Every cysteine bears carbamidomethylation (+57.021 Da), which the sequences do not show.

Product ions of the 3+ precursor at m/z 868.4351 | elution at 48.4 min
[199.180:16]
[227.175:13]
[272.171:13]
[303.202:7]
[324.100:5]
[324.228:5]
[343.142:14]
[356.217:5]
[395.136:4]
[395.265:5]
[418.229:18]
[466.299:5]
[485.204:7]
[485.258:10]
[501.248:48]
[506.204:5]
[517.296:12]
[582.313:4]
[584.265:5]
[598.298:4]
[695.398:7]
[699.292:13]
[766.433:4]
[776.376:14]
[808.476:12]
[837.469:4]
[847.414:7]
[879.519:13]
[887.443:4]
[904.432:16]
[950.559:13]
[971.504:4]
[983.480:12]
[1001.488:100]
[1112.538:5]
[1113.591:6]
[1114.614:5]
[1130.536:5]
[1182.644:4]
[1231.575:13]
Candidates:
  LIEEPLLAAYCVTEPGAGSDVN[Deamidated]GVK	99%
Formula: C114H183N27O40S
Monoisotopic mass: 2602.2836 Da
Mass error: -0.1 ppm
Explained intensity: 79%
Cleavages seen: 17 of 24
Source protein: Medium-chain specific acyl-CoA dehydrogenase, mitochondrial (NEZAVI_LOCUS2722, A0A9P0GXU6)
Location: 145-169
Observed mass: 2602.283 Da
Order not fixed by the main ion series: Y10-V12, G18-D20, G23-K25
Fragment ions:
[199.180:16] "a2"
[227.175:13] "b2"
[272.171:13] "unassigned"
[303.202:7] "y3"
[324.100:5] "int YC"
[324.228:5] "int PLL"
[343.142:14] "unassigned"
[356.217:5] "b3"
[395.136:4] "int AYC"
[395.265:5] "int PLLA"
[418.229:18] "y4"
[466.299:5] "int PLLAA"
[485.204:7] "unassigned"
[485.258:10] "b4"
[501.248:48] "y11(2+)"
[506.204:5] "unassigned"
[517.296:12] "y5"
[582.313:4] "b5"
[584.265:5] "unassigned"
[598.298:4] "unassigned"
[695.398:7] "b6"
[699.292:13] "unassigned"
[766.433:4] "unassigned"
[776.376:14] "y8"
[808.476:12] "b7"
[837.469:4] "unassigned"
[847.414:7] "y9"
[879.519:13] "b8"
[887.443:4] "unassigned"
[904.432:16] "y10"
[950.559:13] "b9"
[971.504:4] "unassigned"
[983.480:12] "y11-18"
[1001.488:100] "y11"
[1112.538:5] "unassigned"
[1113.591:6] "unassigned"
[1114.614:5] "unassigned"
[1130.536:5] "y12"
[1182.644:4] "unassigned"
[1231.575:13] "y13"

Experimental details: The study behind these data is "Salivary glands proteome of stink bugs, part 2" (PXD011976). Derived from Nezara viridula. Protease: trypsin. Instrument for these spectra: Q Exactive Plus.